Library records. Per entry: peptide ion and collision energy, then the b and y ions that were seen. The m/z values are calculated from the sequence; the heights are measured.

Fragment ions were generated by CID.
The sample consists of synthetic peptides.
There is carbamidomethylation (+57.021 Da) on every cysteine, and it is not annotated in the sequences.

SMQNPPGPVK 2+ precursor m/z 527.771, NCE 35
<pre>
219.080=11 b2
246.181=1 y2
249.158=1 y5(2+)
343.234=6 y3
347.138=14 b3
400.255=6 y4
418.735=100 y8(2+)
461.181=65 b4
484.255=4 y9(2+)
497.308=17 y5
558.234=6 b5
594.361=100 y6
655.287=3 b6
708.404=56 y7
712.308=3 b7
809.361=1 b8
836.462=38 y8
908.429=12 b9
</pre>

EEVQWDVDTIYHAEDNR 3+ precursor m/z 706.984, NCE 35
<pre>
259.092=2 b2
267.119=1 y4(2+)
289.162=6 y2
358.161=2 b3
371.167=1 y6(2+)
404.189=1 y3
452.699=4 y7(2+)
486.219=1 b4
509.241=4 y8(2+)
533.231=1 y4
559.765=6 y9(2+)
604.269=1 y5
617.278=22 y10(2+)
666.813=17 y11(2+)
672.299=3 b5
724.326=69 y12(2+)
741.327=1 y6
758.341=1 b12(2+)
787.326=1 b6
817.366=100 y13(2+)
858.381=1 b14(2+)
881.395=26 y14(2+)
886.394=1 b7
904.391=1 y7
915.894=2 b15(2+)
930.929=16 y15(2+)
972.916=1 b16(2+)
995.451=1 y16(2+)
1001.421=1 b8
1017.475=1 y8
1102.469=1 b9
1118.522=1 y9
1215.553=1 b10
1233.549=1 y10
1378.616=1 b11
</pre>

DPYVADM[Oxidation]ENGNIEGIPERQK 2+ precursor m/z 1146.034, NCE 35
<pre>
376.150=1 b3
431.272=3 y3
475.219=2 b4
546.256=4 b5
560.315=1 y4
592.325=1 y10(2+)
657.368=42 y5
661.283=5 b6
677.857=1 y12(2+)
742.379=1 y13(2+)
770.452=2 y6
808.318=1 b7
815.896=8 y14(2+)
827.473=14 y7
873.410=2 y15(2+)
908.928=1 y16(2+)
937.361=2 b8
956.516=5 y8
958.463=6 y17(2+)
1008.952=1 b18(2+)
1039.994=8 y18(2+)
1051.404=2 b9
1069.600=3 y9
1072.981=2 b19(2+)
1088.521=100 y19(2+)
1108.425=1 b10
1183.643=1 y10
1222.468=2 b11
1240.664=3 y11
1335.552=2 b12
1354.707=3 y12
1464.595=4 b13
1483.750=2 y13
1521.616=1 b14
1630.785=9 y14
1634.700=10 b15
1745.812=2 y15
1816.849=1 y16
1860.796=1 b17
</pre>

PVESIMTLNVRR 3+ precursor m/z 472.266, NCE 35
<pre>
166.114=1 y2(2+)
175.119=1 y1
197.128=7 b2
272.669=1 y4(2+)
326.171=3 b3
329.211=1 y5(2+)
331.220=1 y2
379.735=1 y6(2+)
413.203=1 b4
430.288=1 y3
445.255=5 y7(2+)
501.797=4 y8(2+)
526.287=1 b5
544.331=1 y4
545.313=16 y9(2+)
609.835=100 y10(2+)
620.840=1 b11(2+)
657.328=1 b6
657.415=1 y5
659.369=26 y11(2+)
758.375=1 b7
758.463=1 y6
871.459=1 b8
985.502=1 b9
</pre>

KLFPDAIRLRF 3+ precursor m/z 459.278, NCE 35
<pre>
166.086=1 y1
195.131=1 b3(2+)
218.139=1 y3(2+)
242.186=1 b2
296.190=1 y4(2+)
322.187=1 y2
336.689=1 b6(2+)
352.732=1 y5(2+)
388.250=30 y6(2+)
389.255=10 b3
393.231=1 b7(2+)
435.271=1 y3
445.764=1 y7(2+)
471.282=1 b8(2+)
494.290=19 y8(2+)
567.825=75 y9(2+)
591.373=1 y4
601.334=6 b5
605.875=1 b10(2+)
624.367=100 y10(2+)
672.372=1 b6
704.457=1 y5
775.494=1 y6
785.456=1 b7
890.521=1 y7
987.573=1 y8
1134.642=1 y9
</pre>